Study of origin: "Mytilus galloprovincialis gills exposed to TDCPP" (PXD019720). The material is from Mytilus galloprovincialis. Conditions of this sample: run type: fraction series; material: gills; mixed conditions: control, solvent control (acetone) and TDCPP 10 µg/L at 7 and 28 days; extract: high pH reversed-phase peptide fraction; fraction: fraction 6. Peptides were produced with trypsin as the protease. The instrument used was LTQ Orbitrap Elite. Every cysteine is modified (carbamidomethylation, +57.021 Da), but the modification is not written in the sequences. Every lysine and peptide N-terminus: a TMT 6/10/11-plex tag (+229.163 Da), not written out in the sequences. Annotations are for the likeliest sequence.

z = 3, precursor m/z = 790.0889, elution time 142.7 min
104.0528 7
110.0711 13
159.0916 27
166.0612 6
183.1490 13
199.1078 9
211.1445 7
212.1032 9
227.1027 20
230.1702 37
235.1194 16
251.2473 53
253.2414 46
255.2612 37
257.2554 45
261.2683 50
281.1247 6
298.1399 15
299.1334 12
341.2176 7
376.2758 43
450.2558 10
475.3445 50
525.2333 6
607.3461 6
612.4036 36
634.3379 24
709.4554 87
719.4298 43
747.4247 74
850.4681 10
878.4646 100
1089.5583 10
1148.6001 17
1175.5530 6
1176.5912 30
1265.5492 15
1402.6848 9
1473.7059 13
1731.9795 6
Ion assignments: 376.28: y1 +K; 475.34: y2 +V; 612.40: y3 +H; 709.46: y4 +P; 450.26: b2 +YG; 634.34: b4 +PS; 747.42: b5 +L; 878.46: b6 +M; 1089.56: b9 +PGG; 1176.59: b10 +S; 1402.68: b12 +PE; 719.43: a5; 850.47: a6; 1148.60: a10; 199.11: int PE-CO; 212.10: int PGG; 227.10: int PE; 235.12: int PH; 298.14: int PEA; 299.13: int PGGS; 525.23: int PGGSPE; 104.05: imm. M; 110.07: imm. H; 159.09: imm. W; 230.17: intact tag
Suggested sequence: YGPSLMPGGSPEAWPHVK
P(correct): 99%
PTMs: only the fixed ones; Formula: C104[13C]8H168N24[15N]2O28S; Monoisotopic mass: 2367.2451 Da; Precursor error: -0.1 ppm; Protein match: 6-phosphogluconate dehydrogenase, decarboxylating (MGAL_10B021916, A0A8B6H4C2); Species: Mytilus galloprovincialis